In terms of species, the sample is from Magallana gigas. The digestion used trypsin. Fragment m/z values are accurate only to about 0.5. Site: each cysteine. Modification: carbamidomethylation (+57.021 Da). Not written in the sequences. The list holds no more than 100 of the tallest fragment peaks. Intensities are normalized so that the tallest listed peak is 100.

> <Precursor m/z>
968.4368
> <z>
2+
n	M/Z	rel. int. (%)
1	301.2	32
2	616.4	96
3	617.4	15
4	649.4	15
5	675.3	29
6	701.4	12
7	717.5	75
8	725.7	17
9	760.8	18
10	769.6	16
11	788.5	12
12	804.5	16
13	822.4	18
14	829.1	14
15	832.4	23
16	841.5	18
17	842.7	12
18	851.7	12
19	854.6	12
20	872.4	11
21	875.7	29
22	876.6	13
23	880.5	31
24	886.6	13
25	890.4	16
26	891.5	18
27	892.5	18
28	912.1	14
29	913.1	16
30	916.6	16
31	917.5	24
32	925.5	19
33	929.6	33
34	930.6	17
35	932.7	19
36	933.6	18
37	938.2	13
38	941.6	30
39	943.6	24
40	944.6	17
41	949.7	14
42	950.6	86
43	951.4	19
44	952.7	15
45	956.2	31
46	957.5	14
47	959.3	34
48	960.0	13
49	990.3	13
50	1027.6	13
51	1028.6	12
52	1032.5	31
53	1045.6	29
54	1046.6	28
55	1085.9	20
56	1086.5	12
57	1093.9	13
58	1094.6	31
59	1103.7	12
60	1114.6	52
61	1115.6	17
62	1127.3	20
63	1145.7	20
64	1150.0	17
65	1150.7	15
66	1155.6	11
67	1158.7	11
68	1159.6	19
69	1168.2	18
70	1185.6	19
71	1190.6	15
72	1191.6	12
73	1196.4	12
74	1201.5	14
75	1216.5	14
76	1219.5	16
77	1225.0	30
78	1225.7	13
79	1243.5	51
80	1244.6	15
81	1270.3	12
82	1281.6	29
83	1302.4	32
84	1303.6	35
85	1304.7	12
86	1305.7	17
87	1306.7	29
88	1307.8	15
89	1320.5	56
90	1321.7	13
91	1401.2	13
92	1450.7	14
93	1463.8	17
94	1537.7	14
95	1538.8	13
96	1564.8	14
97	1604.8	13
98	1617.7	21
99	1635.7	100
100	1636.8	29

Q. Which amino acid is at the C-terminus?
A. K = lysine.

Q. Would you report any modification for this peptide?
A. No reportable modification.

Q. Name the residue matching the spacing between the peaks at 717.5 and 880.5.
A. Observed difference: 163.0. Matching residue: tyrosine (Y). Residue mass: 163.1.

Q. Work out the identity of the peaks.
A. [(301.2, "y(3)"), (616.4, "y(6)"), (717.5, "y(7)"), (880.5, "y(8)"), (1114.6, "y(10)"), (1243.5, "y(11)"), (1463.8, "y(13)"), (854.6, "y(15)++"), (822.4, "b(7)"), (1219.5, "b(10)"), (1320.5, "b(11)"), (1564.8, "b(13)"), (1635.7, "b(14)"), (1225.7, "y(11)-H2O"), (675.3, "b(6)-H2O"), (1201.5, "b(10)-H2O"), (1617.7, "b(14)-H2O"), (959.3, "precursor-H2O++"), (617.4, "y(6) isotope"), (1115.6, "y(10) isotope"), (1244.6, "y(11) isotope"), (1636.8, "b(14) isotope")]

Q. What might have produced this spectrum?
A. {"EVDEGYEFSYTPFAPGK": "very strong, 99%"}

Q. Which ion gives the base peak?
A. m/z 1635.7 = b(14); the first 14 residues (EVDEGYEFSYTPFA), charge 1+.

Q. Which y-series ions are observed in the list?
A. y3, y6, y7, y8, y10, y11, y13 and y15.

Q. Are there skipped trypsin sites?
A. Zero missed sites.